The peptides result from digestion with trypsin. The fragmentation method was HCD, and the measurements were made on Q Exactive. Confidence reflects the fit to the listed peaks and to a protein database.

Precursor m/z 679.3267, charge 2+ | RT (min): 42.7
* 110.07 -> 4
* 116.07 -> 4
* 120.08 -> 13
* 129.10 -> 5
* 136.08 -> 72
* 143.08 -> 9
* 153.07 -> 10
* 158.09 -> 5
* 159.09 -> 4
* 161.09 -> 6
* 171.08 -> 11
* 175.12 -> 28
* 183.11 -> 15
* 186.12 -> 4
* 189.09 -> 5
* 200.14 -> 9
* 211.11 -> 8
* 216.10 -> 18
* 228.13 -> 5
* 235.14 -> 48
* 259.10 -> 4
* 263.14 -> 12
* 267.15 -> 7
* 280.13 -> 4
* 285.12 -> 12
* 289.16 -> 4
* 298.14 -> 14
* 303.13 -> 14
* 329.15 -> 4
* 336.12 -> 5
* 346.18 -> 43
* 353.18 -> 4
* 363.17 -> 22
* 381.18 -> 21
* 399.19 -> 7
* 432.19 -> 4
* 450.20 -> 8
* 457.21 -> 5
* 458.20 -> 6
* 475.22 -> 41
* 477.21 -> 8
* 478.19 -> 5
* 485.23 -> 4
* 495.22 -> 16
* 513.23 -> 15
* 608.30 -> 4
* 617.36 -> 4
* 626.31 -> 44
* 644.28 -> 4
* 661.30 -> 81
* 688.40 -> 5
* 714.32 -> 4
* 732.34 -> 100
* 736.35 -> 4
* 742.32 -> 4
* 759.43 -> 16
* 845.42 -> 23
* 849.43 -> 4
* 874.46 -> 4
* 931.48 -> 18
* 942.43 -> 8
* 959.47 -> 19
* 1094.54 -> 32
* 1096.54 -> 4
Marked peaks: y_1 +R (175.12), y_2 +N (289.16), y_3 +G (346.18), y_4 +E (475.22), y_5 +W (661.30), y_6 +A (732.34), y_7 +L (845.42), y_8 +N (959.47), b_2 +(pyro)-QV (211.11), b_3 +S (298.14), b_4 +T (399.19), b_5 +N (513.23), b_6 +L (626.31), y_1-NH3 (158.09), y_4-H2O (457.21), y_4-NH3 (458.20), y_5-NH3 (644.28), y_6-H2O (714.32), y_8-NH3 (942.43), b_3-H2O (280.13), b_4-H2O (381.18), b_5-H2O (495.22), b_6-H2O (608.30), a_2 (183.11), a_5 (485.23), internal ST-CO (161.09), internal ST-H2O (171.08), internal ST (189.09), internal NL-CO (200.14), internal TN (216.10), internal NL (228.13), internal STN-H2O (285.12), internal STN (303.13), imm W (159.09)
Call: (pyro)-QVSTNLAWEGNR - 99%
PTMs: cyclisation to pyroglutamate on the N-terminus
Molecular formula: C58H88N18O20
Error: -2.5 ppm
Order not shown by the fragments: Q1-V2